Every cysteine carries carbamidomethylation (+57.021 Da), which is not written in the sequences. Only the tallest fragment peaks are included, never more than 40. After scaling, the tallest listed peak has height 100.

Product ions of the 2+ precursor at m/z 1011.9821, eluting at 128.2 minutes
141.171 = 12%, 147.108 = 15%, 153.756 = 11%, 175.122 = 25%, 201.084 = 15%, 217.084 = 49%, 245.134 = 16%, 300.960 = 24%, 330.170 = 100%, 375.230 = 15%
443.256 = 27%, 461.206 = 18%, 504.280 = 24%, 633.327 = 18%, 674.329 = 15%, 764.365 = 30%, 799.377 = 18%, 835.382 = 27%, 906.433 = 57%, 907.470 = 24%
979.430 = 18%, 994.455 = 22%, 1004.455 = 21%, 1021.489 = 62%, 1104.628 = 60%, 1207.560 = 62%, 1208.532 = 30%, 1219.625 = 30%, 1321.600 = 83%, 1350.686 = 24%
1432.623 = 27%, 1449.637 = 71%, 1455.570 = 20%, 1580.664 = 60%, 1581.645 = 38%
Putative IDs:
1. SEILMQNWDAAMEDLTR | 99%
Formula: C85H135N23O30S2
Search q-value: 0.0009
From protein: Eukaryotic translation initiation factor 3 subunit E (EIF3E, P60228)
Protein's organism: Homo sapiens
Order not shown by the fragments: S1-E2, D14-T16
Peak assignments: 175.122 is y1 | 217.084 is b2 | 245.134 is internal LM | 330.170 is b3 | 443.256 is b4 | 504.280 is y4 | 633.327 is y5 | 764.365 is y6 | 799.377 is b7-NH3 | 835.382 is y7 | 906.433 is y8 | 1004.455 is y9-NH3 | 1021.489 is y9 | 1207.560 is y10 | 1321.600 is y11 | 1432.623 is y12-NH3 | 1449.637 is y12 | 1580.664 is y13

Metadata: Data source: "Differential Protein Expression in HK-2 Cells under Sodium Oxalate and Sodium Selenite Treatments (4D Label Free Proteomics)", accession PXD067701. Sample: Homo sapiens. Conditions of this sample: strain: HK-2; material: cells. Enzyme: trypsin. Instrument: Q Exactive; fragmentation: HCD.